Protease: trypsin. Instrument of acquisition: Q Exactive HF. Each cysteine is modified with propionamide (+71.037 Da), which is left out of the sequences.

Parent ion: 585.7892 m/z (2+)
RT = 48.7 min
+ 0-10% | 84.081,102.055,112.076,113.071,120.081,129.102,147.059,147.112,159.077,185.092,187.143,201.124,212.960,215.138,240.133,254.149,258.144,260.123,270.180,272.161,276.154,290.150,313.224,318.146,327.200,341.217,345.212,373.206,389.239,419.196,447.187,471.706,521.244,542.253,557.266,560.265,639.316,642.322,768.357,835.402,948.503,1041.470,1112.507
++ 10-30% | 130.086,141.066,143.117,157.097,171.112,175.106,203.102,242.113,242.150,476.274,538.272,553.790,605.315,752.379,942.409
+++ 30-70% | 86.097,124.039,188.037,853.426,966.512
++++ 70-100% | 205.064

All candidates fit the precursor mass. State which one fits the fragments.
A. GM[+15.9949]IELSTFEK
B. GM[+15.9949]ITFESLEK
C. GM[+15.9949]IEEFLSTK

Selected: B, GM[+15.9949]ITFESLEK.

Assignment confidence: 0.99
Explained peaks:
| m/z | ion |
|---|---|
| 205.064 | b2 |
| 853.426 | y7 |
| 86.097 | imm(L/I) |
| 966.512 | y8 |
| 130.086 | y1-NH3 |
| 752.379 | y6 |
| 476.274 | y4 |
| 141.066 | b2-CH4SO |
| 553.790 | precursor-CH4SO(2+) |
| 605.315 | y5 |
| 147.112 | y1 |
| 318.146 | b3 |
| 258.144 | y2-H2O |
| 129.102 | y1-H2O |
| 276.154 | y2 |
| 419.196 | b4 |
| 215.138 | IT internal |
| 84.081 | imm(K-NH3) |
| 254.149 | b3-CH4SO |
| 389.239 | y3 |
| 120.081 | imm(F) |
| 187.143 | IT-CO internal |
| 102.055 | imm(E) |
| 290.150 | a3 |
| 948.503 | y8-H2O |
| 201.124 | SL internal |